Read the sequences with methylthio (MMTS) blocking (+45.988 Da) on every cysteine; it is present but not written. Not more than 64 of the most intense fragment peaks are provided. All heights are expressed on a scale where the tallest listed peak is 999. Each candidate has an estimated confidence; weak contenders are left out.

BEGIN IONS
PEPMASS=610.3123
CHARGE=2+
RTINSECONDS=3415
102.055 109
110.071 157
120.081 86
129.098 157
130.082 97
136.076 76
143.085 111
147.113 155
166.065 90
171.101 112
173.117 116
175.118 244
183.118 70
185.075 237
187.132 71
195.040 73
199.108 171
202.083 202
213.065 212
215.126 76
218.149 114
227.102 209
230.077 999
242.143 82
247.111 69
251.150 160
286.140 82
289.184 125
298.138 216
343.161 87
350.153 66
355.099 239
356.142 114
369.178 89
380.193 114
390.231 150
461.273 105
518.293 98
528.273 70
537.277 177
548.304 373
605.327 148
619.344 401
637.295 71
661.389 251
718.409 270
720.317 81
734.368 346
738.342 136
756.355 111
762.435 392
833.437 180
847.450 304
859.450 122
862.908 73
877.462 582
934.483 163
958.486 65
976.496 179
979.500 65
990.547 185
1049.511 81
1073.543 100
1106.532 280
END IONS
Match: IGDTVETLSER, probability 90%
Mods: none
Chemical formula: C50H86N14O21
Calculated monoisotopic mass: 1218.6092 Da
Share of listed intensity explained: 16%
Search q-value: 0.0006
Peak assignments: {"734.368": "y6", "1106.532": "y10", "175.118": "y1", "833.437": "y7", "934.483": "y8", "605.327": "y5", "102.055": "immonium E", "369.178": "b4-H2O", "286.140": "b3", "1049.511": "y9"}

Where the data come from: The sample comes from Gallus gallus. The digesting enzyme was trypsin. Analysis was carried out on Q Exactive.